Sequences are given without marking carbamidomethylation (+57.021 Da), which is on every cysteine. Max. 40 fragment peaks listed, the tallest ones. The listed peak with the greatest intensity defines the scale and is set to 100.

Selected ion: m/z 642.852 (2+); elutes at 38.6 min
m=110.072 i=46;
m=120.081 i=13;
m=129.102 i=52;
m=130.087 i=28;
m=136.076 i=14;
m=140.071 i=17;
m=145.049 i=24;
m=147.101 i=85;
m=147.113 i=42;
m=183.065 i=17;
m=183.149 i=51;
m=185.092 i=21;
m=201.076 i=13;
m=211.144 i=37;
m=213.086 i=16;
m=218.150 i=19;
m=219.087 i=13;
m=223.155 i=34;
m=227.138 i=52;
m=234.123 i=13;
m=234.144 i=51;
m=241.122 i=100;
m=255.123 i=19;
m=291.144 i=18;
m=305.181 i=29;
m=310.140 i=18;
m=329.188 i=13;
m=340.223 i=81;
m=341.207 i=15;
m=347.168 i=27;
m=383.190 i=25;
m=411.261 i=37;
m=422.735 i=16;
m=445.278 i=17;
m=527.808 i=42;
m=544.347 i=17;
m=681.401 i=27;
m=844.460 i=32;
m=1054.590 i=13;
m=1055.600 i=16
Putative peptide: ETPLYHVVQAK (confident, 99%)
PTMs: none
Theoretical neutral mass: 1283.6874 Da
Cleavages seen: 7 of 10
Residues the ladder does not order: E1-T2, P3-L4, V8-Q9
Interpreted peaks:
m=110.072 i=46 imm. H;
m=120.081 i=13 ?;
m=129.102 i=52 y1-H2O;
m=130.087 i=28 y1-NH3;
m=136.076 i=14 imm. Y;
m=140.071 i=17 ?;
m=145.049 i=24 ?;
m=147.101 i=85 ?;
m=147.113 i=42 y1;
m=183.065 i=17 ?;
m=183.149 i=51 ?;
m=185.092 i=21 ?;
m=201.076 i=13 ?;
m=211.144 i=37 ?;
m=213.086 i=16 b2-H2O;
m=218.150 i=19 y2;
m=219.087 i=13 ?;
m=223.155 i=34 ?;
m=227.138 i=52 ?;
m=234.123 i=13 ?;
m=234.144 i=51 ?;
m=241.122 i=100 ?;
m=255.123 i=19 ?;
m=291.144 i=18 ?;
m=305.181 i=29 ?;
m=310.140 i=18 b3-H2O;
m=329.188 i=13 y3-NH3;
m=340.223 i=81 ?;
m=341.207 i=15 y6++;
m=347.168 i=27 ?;
m=383.190 i=25 ?;
m=411.261 i=37 ?;
m=422.735 i=16 y7++;
m=445.278 i=17 y4;
m=527.808 i=42 y9++;
m=544.347 i=17 y5;
m=681.401 i=27 y6;
m=844.460 i=32 y7;
m=1054.590 i=13 y9;
m=1055.600 i=16 y9 M+1

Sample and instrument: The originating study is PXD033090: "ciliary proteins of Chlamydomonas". The sample was obtained from Chlamydomonas reinhardtii. Conditions of this sample: strain: 21gr (CC-1690, mt+); genotype: wild type; material: cilia. The digestion used trypsin. MS/MS on Q Exactive HF, fragmentation by HCD.